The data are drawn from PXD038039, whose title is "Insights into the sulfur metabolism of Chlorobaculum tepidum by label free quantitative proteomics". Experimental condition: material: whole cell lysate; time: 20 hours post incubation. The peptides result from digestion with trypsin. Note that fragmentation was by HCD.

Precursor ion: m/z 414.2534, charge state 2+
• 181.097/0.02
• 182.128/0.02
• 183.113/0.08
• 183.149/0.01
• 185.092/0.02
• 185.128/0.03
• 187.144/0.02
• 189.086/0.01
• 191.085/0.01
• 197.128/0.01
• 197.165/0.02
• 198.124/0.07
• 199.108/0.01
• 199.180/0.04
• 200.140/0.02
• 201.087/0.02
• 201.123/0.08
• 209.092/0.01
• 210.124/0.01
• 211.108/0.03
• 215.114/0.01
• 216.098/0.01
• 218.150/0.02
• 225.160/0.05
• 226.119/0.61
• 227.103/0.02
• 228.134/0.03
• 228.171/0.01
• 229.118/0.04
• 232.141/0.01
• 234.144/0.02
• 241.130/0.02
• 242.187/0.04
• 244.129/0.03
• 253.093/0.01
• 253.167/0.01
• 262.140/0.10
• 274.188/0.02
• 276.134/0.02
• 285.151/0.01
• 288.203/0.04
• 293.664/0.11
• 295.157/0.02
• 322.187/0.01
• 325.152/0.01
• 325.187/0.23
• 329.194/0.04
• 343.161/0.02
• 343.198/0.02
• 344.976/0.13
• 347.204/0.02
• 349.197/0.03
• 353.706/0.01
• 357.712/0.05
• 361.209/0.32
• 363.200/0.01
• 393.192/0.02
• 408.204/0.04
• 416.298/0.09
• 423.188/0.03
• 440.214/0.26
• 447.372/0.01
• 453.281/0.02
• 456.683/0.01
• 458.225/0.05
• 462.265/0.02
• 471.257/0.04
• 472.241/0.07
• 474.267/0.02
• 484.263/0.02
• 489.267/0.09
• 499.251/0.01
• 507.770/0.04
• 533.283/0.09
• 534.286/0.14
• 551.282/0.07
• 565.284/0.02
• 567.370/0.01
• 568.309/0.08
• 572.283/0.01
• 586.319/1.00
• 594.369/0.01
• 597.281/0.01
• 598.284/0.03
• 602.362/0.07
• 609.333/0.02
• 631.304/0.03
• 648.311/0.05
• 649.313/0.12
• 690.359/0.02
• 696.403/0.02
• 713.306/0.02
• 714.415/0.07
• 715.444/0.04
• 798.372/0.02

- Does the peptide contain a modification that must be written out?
  Modifications to report: none.

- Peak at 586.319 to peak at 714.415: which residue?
  A residue mass of 128.095, that of lysine (K), matches the observed gap of 128.096.

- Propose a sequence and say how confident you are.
  IKPQVDK
Probability: 98%

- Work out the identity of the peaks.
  {"262.140": "y2", "361.209": "y3", "489.267": "y4", "586.319": "y5", "293.664": "y5²⁺", "714.415": "y6", "357.712": "y6²⁺", "242.187": "b2", "244.129": "y2-H2O", "343.198": "y3-H2O", "471.257": "y4-H2O", "472.241": "y4-NH3", "568.309": "y5-H2O", "285.151": "y5-NH3²⁺", "696.403": "y6-H2O", "349.197": "y6-NH3²⁺", "225.160": "b2-NH3", "325.187": "int PQV", "343.161": "int QVD", "440.214": "int PQVD", "453.281": "int KPQV"}

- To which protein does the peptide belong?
  Adenosylhomocysteinase (ahcY, Q8KEG8), residues 362 to 368.

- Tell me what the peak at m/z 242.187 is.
  For m/z 242.187, the assignment is b2: the first 2 residues (IK), charge 1+.